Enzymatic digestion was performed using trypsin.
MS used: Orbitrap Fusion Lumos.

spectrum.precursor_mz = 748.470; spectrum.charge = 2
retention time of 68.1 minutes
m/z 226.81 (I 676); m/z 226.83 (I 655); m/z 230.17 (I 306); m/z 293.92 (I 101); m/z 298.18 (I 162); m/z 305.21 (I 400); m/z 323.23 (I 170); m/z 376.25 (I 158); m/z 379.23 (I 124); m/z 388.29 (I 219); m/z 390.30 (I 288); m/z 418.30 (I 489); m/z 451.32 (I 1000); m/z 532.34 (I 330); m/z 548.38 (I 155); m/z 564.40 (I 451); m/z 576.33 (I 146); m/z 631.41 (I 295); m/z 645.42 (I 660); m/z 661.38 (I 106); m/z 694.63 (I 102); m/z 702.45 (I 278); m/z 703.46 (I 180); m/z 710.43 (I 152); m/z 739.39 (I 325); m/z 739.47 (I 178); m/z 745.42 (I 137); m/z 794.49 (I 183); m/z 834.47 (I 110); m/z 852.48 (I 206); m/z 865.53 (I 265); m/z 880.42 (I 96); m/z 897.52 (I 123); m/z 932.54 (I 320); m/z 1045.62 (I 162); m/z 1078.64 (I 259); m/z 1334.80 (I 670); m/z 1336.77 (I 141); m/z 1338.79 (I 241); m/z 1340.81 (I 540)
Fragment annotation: 451.32: y1 +K[TMTpro]; 564.40: y2 +L; 794.49: y4 +TE; 865.53: y5 +A; 1078.64: y7 +NV; 418.30: b1 +[TMTpro]-I; 532.34: b2 +N; 631.41: b3 +V; 702.45: b4 +A; 932.54: b6 +TE; 1045.62: b7 +L; 390.30: a1; 739.47: precursor-18^2+; 305.21: tag ion
Possible identities: {"[TMTpro]-INVATELK[TMTpro]": "high"}
Modified residues: a TMTpro tag on the N-terminus and a TMTpro tag on K8
Chemical formula: C55[13C]14H120N12[15N]4O19
Calculated mass: 1494.9267 Da
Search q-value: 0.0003